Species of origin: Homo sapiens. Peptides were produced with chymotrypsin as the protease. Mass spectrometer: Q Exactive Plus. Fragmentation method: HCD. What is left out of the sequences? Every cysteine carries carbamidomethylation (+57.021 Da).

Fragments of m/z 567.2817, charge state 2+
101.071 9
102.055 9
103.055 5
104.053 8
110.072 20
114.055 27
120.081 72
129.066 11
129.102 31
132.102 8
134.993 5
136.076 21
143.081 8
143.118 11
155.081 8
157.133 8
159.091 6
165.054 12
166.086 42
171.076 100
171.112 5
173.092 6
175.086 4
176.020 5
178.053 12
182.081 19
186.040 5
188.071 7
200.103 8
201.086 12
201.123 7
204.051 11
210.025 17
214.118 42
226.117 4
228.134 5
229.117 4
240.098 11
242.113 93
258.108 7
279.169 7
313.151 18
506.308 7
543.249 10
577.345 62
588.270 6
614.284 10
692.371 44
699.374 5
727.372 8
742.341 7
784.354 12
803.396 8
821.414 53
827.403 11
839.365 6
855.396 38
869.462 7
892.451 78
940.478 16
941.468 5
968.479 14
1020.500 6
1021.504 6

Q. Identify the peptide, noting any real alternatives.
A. [+42.0106]-AGAAEDARALF - 99%

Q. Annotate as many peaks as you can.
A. 101.071 is internal GA-CO | 102.055 is imm. E | 114.055 is b1 | 120.081 is imm. F | 129.066 is internal GA | 143.081 is a2 | 166.086 is y1 | 171.076 is b2 | 173.092 is internal AE-CO | 200.103 is internal GAA | 201.086 is internal AE | 214.118 is a3 | 242.113 is b3 | 279.169 is y2 | 313.151 is b4 | 506.308 is y4 | 577.345 is y5 | 692.371 is y6 | 784.354 is b8 | 803.396 is y7-H2O | 821.414 is y7 | 827.403 is a9 | 855.396 is b9 | 892.451 is y8 | 940.478 is a10 | 968.479 is b10 | 1020.500 is y10 | 1021.504 is y10 isotope

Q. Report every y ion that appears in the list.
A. y1, y2, y4, y5, y6, y7, y8 and y10.